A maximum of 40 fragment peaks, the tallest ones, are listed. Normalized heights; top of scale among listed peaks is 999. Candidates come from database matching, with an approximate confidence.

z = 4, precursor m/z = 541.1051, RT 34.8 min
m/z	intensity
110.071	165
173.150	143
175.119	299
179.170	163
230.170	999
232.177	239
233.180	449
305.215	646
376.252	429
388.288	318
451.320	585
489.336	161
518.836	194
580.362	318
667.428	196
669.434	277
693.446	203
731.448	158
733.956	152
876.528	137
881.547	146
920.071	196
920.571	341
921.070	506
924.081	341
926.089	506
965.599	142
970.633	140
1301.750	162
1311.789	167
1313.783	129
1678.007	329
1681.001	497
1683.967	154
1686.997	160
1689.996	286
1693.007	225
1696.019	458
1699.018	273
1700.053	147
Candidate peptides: {"[TMTpro]-AIK[TMTpro]DK[TMTpro]IEK[TMTpro]": "50%", "[TMTpro]-ALK[TMTpro]DK[TMTpro]IEK[TMTpro]": "50%"}
Ions assigned (first sequence): 305.215 = tag ion; 451.320 = y1; 376.252 = b1; 580.362 = y2; 693.446 = y3; 518.836 = b4 2+; 489.336 = b2

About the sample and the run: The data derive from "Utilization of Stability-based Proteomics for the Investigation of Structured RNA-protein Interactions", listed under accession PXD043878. The biological source of the sample is Homo sapiens. Sample details: strain: LNCaP; material: nuclear lysate. The peptides result from digestion with trypsin. These are HCD spectra acquired on Orbitrap Exploris 480.